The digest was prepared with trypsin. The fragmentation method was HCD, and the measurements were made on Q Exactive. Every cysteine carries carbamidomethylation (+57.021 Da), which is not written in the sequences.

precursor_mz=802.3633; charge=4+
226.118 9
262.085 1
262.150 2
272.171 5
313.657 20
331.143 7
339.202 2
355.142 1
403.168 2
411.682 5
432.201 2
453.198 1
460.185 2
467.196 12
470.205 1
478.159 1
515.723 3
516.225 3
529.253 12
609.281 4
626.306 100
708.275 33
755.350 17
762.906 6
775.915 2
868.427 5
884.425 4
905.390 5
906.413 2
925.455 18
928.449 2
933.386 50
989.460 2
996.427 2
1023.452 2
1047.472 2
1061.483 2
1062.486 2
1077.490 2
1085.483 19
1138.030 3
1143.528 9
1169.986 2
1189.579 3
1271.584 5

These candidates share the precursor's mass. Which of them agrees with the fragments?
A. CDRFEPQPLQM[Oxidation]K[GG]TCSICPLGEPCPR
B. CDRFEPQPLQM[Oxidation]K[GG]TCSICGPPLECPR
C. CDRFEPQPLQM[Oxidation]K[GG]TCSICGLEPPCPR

CDRFEPQPLQM[Oxidation]K[GG]TCSICGLEPPCPR, choice C. Matched ions (b and y): 13 for A, 14 for B and 17 for C.

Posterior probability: 99%
Identified fragments: 226.118 is internal PQ, 262.085 is internal TC, 272.171 is y2+, 313.657 is y5++, 331.143 is internal ICG, 339.202 is internal QPL, 355.142 is internal PPC, 403.168 is b6++, 432.201 is y3+, 460.185 is internal CGLE, 467.196 is b7++, 515.723 is b8++, 516.225 is b8++ 13C, 529.253 is y4+, 609.281 is y5-NH3+, 626.306 is y5+, 708.275 is b5+, 755.350 is y6+, 868.427 is y7+, 905.390 is a7+, 925.455 is y8+, 933.386 is b7+, 996.427 is b15-NH3++, 1023.452 is y16-H2O++, 1061.483 is b16++, 1085.483 is y9+, 1143.528 is b9+, 1271.584 is b10+